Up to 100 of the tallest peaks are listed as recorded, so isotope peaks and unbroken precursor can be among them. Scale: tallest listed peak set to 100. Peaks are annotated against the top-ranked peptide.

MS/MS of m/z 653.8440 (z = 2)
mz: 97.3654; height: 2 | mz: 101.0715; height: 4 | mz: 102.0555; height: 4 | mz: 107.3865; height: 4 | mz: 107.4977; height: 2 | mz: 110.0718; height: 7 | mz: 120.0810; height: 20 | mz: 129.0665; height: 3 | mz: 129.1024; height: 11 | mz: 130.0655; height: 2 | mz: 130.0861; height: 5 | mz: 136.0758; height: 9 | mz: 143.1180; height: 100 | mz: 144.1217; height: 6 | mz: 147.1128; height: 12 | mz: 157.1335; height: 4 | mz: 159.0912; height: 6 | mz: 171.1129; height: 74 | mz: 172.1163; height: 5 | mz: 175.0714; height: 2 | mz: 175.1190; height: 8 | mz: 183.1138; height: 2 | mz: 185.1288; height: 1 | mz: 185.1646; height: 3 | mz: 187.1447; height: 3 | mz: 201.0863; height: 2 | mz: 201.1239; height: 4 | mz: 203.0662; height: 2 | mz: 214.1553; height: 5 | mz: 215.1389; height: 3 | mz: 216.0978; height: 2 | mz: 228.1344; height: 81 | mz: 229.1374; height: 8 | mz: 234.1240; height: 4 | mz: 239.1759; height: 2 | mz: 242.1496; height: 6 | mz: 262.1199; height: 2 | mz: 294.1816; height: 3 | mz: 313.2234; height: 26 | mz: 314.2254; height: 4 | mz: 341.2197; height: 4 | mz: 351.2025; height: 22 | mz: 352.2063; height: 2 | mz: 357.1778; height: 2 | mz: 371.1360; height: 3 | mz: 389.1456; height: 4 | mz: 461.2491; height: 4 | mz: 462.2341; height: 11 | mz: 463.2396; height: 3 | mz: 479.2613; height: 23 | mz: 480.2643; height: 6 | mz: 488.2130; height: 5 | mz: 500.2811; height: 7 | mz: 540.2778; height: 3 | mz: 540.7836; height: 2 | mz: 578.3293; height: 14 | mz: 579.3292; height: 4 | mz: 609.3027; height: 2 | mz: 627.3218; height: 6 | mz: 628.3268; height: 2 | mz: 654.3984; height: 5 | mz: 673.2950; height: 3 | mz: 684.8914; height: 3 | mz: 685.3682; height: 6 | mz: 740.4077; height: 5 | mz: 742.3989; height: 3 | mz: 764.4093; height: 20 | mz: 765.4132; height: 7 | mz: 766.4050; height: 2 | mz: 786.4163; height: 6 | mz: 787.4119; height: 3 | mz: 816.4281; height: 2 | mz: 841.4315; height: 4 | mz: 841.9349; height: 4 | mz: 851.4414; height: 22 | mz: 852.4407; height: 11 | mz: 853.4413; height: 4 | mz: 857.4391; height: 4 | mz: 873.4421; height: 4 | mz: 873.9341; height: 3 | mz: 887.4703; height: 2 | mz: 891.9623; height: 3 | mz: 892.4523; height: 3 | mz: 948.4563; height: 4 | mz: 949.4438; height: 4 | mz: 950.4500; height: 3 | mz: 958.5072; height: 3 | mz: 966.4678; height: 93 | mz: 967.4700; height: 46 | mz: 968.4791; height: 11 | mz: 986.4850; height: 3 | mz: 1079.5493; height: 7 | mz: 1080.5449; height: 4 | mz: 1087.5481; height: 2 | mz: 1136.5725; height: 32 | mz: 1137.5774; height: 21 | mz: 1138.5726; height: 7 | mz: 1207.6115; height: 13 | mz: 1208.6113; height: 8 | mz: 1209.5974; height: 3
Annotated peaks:
147.1128	y1 +K
294.1816	y2 +F
351.2025	y3 +G
479.2613	y4 +Q
578.3293	y5 +V
764.4093	y6 +W
851.4414	y7 +S
966.4678	y8 +N[+0.9840]
1079.5493	y9 +L
540.2778	y9++
1136.5725	y10 +G
1207.6115	y11 +A
171.1129	b2 +VA
228.1344	b3 +G
341.2197	b4 +L
129.1024	y1-H2O
130.0861	y1-NH3
461.2491	y4-H2O
462.2341	y4-NH3
948.4563	y8-H2O
949.4438	y8-NH3
143.1180	a2
313.2234	a4
129.0665	internal AG
175.0714	internal N[+0.9840]S-CO
203.0662	internal N[+0.9840]S
242.1496	internal AGL
357.1778	internal AGLN[+0.9840]
371.1360	internal N[+0.9840]SW-H2O
389.1456	internal N[+0.9840]SW
488.2130	internal N[+0.9840]SWV
101.0715	immonium Q
120.0810	immonium F
159.0912	immonium W
144.1217	a2 M+1
172.1163	b2 M+1
229.1374	b3 M+1
314.2254	a4 M+1
352.2063	y3 M+1
463.2396	y4-NH3 M+1
480.2643	y4 M+1
540.7836	y9++ M+1
579.3292	y5 M+1
765.4132	y6 M+1
852.4407	y7 M+1
853.4413	y7 M+2
950.4500	y8-NH3 M+1
967.4700	y8 M+1
968.4791	y8 M+2
1080.5449	y9 M+1
1137.5774	y10 M+1
1138.5726	y10 M+2
1208.6113	y11 M+1
Proposed peptide: VAGLN[+0.9840]SWVQGFK (0.99)
Formula: C61H91N15O17 | Explained intensity: 83% | Bonds covered: 11 of 11 | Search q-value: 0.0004 | Source protein: Lytic murein transglycosylase (Pden_1653, A1B2K6) | Residues: 50-61 | Observed mass: 1305.673 Da

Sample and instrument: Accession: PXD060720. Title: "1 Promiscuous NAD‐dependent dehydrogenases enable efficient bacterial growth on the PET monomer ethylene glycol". Sample organism: Paracoccus denitrificans SD1. Recorded for this sample: material: cells. The peptides result from digestion with trypsin. Spectra were acquired by HCD fragmentation; the instrument was Orbitrap Exploris 480.